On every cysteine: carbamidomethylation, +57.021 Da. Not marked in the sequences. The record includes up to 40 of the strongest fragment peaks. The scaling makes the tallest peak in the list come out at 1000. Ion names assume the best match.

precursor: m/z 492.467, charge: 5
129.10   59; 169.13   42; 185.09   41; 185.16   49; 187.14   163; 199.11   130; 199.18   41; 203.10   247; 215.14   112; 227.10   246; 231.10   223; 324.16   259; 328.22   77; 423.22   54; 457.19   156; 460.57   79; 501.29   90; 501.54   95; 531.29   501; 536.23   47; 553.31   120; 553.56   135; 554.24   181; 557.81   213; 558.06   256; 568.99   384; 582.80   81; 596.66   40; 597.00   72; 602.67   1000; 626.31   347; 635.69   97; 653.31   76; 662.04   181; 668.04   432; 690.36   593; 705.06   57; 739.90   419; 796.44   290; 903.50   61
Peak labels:
| m/z | ion |
|---|---|
| 582.80 | y9(2+) |
| 626.31 | y10(2+) +S |
| 690.36 | y11(2+) +K |
| 460.57 | y11(3+) |
| 739.90 | y12(2+) +V |
| 796.44 | y13(2+) +L |
| 531.29 | y13(3+) |
| 568.99 | y14(3+) +L |
| 903.50 | y15(2+) +T |
| 602.67 | y15(3+) |
| 635.69 | y16(3+) +V |
| 668.04 | y17(3+) +P |
| 231.10 | b2 +TE |
| 457.19 | b4 +PE |
| 554.24 | b5 +P |
| 653.31 | b6 +V |
| 536.23 | b5-18 |
| 203.10 | a2 |
| 185.09 | int. SP |
| 187.14 | int. TL-28 |
| 199.11 | int. EP-28 |
| 215.14 | int. TL |
| 227.10 | int. EP |
| 324.16 | int. PEP |
| 328.22 | int. TLL |
| 423.22 | int. PEPV |
Rank 1: TEPEPVTLLVKSPNQRHRDLE (0.99)
Molecular formula: C106H176N32O35 | Intensity explained: 81% | Bond coverage: 10 of 20 | Neutral mass: 2457.299 Da

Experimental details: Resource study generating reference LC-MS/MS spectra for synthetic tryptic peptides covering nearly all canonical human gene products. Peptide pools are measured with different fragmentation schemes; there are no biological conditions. Fragmentation mode: HCD. The sample consists of synthetic peptides.